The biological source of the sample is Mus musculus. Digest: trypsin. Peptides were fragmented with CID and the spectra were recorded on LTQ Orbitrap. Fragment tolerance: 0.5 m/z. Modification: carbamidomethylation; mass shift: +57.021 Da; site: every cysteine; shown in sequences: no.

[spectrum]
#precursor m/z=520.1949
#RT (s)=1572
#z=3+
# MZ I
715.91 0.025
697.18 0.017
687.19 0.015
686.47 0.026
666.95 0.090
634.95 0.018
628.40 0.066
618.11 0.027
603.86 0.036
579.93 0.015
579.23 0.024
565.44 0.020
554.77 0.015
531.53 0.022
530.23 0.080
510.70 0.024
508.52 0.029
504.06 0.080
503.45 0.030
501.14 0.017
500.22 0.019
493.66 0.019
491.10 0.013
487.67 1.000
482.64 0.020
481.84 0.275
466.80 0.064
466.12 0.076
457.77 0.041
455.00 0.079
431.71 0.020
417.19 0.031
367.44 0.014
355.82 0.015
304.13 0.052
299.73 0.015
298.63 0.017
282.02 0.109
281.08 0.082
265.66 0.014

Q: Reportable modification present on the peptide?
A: Yes, namely phosphorylation on S3 and phosphorylation on S8.

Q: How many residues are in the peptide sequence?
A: Number of residues: 12.

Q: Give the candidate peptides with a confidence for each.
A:
1) KGS(ph)WGHES(ph)PEER [99%]

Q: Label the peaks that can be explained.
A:
p-H3PO4+++	487.67
y11-H3PO4++	666.95
y4+	530.23
b8-H3PO4++	466.12
b10++	628.40
y2+	304.13
y9++	603.86
y11++	715.91
y8++	510.70
b7++	431.71

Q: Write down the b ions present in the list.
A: b7 and b10.